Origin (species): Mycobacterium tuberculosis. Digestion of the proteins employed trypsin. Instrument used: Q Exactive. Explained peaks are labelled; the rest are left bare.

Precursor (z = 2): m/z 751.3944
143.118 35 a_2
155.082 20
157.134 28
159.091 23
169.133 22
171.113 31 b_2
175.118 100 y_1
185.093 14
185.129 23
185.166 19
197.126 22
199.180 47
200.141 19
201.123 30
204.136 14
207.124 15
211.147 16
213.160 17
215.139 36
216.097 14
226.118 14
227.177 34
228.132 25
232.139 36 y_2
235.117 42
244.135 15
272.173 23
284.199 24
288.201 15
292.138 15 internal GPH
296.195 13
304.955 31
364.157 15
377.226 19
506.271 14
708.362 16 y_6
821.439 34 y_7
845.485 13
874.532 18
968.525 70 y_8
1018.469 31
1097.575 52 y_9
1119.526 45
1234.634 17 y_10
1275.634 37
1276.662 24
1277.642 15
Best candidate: LGPHEFLSFIEGR
How sure: firm
Mods: none | Monoisotopic mass: 1500.7725 Da | Bond coverage: 8 of 12 | Source protein: Alpha-E domain-containing protein (A4S10_02532, A0A045GWF4) | Position in protein: 125-137 | Residues whose order the peaks leave open: L1-G2, S8-E11